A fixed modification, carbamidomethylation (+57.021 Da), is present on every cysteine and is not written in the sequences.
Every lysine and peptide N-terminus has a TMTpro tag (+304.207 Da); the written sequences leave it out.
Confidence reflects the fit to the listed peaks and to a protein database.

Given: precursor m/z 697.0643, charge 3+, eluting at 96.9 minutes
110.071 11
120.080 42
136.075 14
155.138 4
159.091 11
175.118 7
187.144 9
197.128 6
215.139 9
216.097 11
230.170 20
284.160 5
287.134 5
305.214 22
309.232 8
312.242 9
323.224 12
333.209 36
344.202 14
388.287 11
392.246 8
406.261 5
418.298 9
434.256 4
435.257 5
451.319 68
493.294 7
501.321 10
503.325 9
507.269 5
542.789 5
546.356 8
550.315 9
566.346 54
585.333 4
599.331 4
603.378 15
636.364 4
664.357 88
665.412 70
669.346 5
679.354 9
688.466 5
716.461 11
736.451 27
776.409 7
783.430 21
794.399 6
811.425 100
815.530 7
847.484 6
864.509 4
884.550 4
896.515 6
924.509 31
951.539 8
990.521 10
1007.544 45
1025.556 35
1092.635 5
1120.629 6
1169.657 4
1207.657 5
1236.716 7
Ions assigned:
451.319 y1
566.346 y2
665.412 y3
333.209 y3++
736.451 y4
864.509 y5
951.539 y6
392.246 b1
493.294 b2
550.315 b3
664.357 b4
811.425 b5
924.509 b6
1025.556 b7
847.484 y5-NH3
794.399 b5-NH3
1007.544 b7-H2O
1120.629 b8-H2O
1207.657 b9-H2O
636.364 a4
783.430 a5
896.515 a6
187.144 int LT-CO
197.128 int LT-H2O
215.139 int LT
216.097 int SQ
287.134 int SQA
120.080 Imm-F
305.214 whole tag
Possible peptides:
1. STGNFLTLSQAVDK, probability 99%
PTMs: only the fixed ones | Monoisotopic mass: 2088.1712 Da | Cleavages seen: 13 of 13 | Observed mass: 2088.171 Da | Order not shown by the fragments: none

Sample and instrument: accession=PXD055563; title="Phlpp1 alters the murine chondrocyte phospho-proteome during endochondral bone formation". The sample material stems from Mus musculus. Conditions of this sample: material: chondrocytes; extract: total protein (unenriched); fraction: 11. Cleaved with trypsin. Run on Orbitrap Fusion Lumos.